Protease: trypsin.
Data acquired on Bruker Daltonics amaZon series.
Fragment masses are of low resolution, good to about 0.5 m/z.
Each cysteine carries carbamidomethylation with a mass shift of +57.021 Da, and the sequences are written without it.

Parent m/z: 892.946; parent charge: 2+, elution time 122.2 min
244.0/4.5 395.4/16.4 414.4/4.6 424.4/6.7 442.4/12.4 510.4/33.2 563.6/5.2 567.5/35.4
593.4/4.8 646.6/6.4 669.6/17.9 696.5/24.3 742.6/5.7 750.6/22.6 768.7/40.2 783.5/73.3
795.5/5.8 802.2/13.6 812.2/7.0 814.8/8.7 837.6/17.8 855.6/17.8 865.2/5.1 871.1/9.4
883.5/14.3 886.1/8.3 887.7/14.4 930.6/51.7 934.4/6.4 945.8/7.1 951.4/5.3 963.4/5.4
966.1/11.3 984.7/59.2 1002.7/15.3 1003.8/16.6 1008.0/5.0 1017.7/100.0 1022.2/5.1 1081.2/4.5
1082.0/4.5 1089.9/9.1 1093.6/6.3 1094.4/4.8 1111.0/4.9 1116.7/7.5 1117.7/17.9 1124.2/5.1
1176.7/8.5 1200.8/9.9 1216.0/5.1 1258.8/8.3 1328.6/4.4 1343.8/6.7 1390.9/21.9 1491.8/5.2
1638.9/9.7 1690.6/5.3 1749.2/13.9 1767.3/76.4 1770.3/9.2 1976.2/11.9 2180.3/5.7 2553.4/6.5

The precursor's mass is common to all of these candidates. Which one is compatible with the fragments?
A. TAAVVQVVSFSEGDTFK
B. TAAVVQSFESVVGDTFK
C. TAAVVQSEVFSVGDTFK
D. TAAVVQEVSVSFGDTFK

A

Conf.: 99%
Annotated peaks: 395.4 (y3), 414.4 (a5), 424.4 (b5-H2O), 442.4 (b5), 510.4 (y4), 567.5 (y5), 669.6 (b7), 696.5 (y6), 750.6 (b8-H2O), 768.7 (b8), 783.5 (y7), 837.6 (b9-H2O), 855.6 (b9), 930.6 (y8), 984.7 (b10-H2O), 1002.7 (b10), 1017.7 (y9), 1089.9 (b11), 1116.7 (y10), 1200.8 (b12-H2O), 1258.8 (b13-NH3), 1343.8 (y12), 1390.9 (b14), 1491.8 (b15), 1638.9 (b16)